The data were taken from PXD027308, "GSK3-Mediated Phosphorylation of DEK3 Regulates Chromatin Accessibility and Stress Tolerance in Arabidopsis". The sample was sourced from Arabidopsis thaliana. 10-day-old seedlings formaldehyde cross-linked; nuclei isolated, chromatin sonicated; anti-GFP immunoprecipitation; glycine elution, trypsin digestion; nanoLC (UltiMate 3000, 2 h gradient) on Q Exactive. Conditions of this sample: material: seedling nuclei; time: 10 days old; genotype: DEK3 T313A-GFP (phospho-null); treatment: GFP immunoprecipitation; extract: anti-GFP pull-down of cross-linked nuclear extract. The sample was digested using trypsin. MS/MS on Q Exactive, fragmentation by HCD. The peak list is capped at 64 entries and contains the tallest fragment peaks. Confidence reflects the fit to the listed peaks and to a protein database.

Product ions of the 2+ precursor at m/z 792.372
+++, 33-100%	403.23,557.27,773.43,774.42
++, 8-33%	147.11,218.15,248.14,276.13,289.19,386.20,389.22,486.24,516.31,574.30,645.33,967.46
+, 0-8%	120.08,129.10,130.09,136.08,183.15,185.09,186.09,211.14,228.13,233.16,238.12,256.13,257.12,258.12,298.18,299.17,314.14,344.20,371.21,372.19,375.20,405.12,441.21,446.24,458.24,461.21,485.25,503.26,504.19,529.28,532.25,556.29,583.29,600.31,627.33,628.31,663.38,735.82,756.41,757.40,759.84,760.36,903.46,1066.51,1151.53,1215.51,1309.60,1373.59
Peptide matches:
- LPSAC[+45.9877]VGDMVM[+15.9949]ATVK 45%
- LPSAC[+45.9877]VGDM[+15.9949]VMATVK 45%
Neutral mass: 1582.729 Da
Ions assigned, taking the likeliest candidate: y1-H2O at 129.10; y1-NH3 at 130.09; y1 at 147.11; a2 at 183.15; b2 at 211.14; b3 at 298.18; y14++ at 735.82; y9-CH4SO at 903.46; y9 at 967.46; y10 at 1066.51; y11-CH4SO at 1151.53; y11 at 1215.51; y13-CH4SO at 1309.60; y13 at 1373.59